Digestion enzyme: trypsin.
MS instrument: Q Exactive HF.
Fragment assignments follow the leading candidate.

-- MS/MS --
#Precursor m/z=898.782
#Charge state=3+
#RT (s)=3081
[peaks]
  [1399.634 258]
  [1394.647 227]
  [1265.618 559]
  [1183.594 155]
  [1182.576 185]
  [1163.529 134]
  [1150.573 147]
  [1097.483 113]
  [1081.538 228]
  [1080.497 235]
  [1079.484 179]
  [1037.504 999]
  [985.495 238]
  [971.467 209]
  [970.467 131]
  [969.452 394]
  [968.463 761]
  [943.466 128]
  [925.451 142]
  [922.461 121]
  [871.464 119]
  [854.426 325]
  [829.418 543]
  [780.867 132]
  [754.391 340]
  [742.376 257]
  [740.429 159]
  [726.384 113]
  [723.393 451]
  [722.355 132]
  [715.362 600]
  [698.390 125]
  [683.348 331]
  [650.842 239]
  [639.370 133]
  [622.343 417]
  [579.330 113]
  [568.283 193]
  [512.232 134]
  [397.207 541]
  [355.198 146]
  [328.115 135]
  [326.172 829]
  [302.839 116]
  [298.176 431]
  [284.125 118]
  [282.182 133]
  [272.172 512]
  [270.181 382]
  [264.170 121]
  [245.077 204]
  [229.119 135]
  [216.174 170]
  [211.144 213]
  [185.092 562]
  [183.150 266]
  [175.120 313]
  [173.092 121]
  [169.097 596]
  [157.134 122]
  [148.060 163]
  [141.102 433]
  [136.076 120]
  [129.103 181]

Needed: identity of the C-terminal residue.
R = arginine.

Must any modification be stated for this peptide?
Yes. On the peptide: acetylation on the N-terminus.

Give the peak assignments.
175.120,y1 +R
272.172,y2 +P
639.370,y6
740.429,y7 +T
871.464,y8 +M
985.495,y9 +N
650.842,y12 2+ +TTL
715.362,y13 2+ +E
829.418,y15 2+ +LD
185.092,b2 +[Acetyl]-AA
298.176,b3 +I
355.198,b4 +G
683.348,b7 +DGR
754.391,b8 +A
922.461,b10 +PA
1037.504,b11 +D
1150.573,b12 +L
1265.618,b13 +D
1394.647,b14 +E
622.343,y6-NH3
723.393,y7-NH3
854.426,y8-NH3
968.463,y9-NH3
1081.538,y10-NH3
969.452,b19-NH3 2+
270.181,a3
726.384,a8
141.102,internal-AP-CO
169.097,internal-AP
229.119,internal-DL
245.077,internal-DE
284.125,internal-PAD
397.207,internal-PADL
512.232,internal-PADLD

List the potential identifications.
- [Acetyl]-AAIGDGRAPADLDETTLNMTGGPRPR (0.99)

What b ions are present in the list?
b2, b3, b4, b7, b8, b10, b11, b12, b13 and b14.

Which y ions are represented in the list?
y1, y2, y6, y7, y8, y9, y12, y13 and y15.